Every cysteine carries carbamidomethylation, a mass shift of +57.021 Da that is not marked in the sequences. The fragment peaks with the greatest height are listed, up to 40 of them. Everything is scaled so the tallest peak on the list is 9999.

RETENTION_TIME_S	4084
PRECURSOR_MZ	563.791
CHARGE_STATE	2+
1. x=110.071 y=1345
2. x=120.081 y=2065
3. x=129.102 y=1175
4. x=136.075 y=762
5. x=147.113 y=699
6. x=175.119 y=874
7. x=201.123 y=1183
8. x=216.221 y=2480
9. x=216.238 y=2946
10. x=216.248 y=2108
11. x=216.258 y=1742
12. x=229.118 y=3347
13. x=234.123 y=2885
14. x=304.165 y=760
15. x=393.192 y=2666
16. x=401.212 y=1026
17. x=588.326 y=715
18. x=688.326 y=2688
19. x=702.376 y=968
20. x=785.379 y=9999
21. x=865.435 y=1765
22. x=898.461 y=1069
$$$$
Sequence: no reliable match

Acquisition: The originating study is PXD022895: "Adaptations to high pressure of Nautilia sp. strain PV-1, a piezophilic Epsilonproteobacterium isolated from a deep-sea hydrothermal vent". organism=Nautilia sp. PV-1. The sample: strain: PV-1; material: cells; genome: NZ_CP026530. The proteins were cleaved with trypsin. Instrument of acquisition: Q Exactive HF.